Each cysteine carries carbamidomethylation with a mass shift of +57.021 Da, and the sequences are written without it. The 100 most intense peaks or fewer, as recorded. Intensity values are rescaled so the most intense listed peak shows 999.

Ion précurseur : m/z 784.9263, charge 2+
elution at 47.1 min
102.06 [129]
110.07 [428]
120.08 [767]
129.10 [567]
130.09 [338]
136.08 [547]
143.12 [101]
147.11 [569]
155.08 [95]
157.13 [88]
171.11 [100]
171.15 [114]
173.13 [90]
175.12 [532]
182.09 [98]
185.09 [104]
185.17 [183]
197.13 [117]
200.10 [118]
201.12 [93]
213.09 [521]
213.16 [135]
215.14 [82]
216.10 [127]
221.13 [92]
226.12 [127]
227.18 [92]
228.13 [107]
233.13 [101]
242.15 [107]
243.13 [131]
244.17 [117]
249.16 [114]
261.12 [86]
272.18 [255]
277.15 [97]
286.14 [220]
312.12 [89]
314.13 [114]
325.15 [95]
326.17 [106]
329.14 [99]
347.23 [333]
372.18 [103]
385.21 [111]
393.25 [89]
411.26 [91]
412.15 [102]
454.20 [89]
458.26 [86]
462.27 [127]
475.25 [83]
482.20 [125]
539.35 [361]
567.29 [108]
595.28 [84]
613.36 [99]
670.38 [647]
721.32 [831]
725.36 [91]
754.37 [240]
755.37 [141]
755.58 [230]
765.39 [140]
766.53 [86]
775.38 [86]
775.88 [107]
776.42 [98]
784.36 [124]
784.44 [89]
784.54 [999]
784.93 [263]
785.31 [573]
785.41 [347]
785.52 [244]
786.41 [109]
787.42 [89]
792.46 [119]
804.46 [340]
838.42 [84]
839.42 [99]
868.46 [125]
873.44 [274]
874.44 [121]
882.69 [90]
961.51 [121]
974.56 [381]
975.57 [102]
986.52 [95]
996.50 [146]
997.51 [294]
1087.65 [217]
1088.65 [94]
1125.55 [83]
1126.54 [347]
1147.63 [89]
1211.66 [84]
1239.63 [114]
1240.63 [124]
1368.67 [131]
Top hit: GGQ(deam)THLGLPVFNTVK
Est. probability: 0.90
Elemental formula: C71H113N19O21
Calculated mass: 1567.8358 Da
Share of listed intensity explained: 27%
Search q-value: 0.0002
Residues the ladder does not order: G1-H5, G7-L8, P9-V10, F11-N12, T13-V14
Assigned peaks: 147.11 = y1, 347.23 = y3, 804.46 = y7, 974.56 = y9, 1087.65 = y10, 482.20 = b5, 595.28 = b6, 765.39 = b8, 961.51 = b10, 129.10 = y1-H2O, 130.09 = y1-NH3, 216.10 = a3, 454.20 = a5, 567.29 = a6, 776.42 = p-NH3²⁺, 784.93 = p²⁺, 110.07 = H immonium, 120.08 = F immonium, 975.57 = y9 iso1, 1088.65 = y10 iso1

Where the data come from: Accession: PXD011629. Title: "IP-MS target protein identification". Sample details: material: SDS-PAGE gel band of immunoprecipitate; treatment: immunoprecipitation with monoclonal antibody; extract: antibody pull-down, in-gel digest. Proteolysis was carried out with trypsin. The technique used to fragment the peptides was HCD.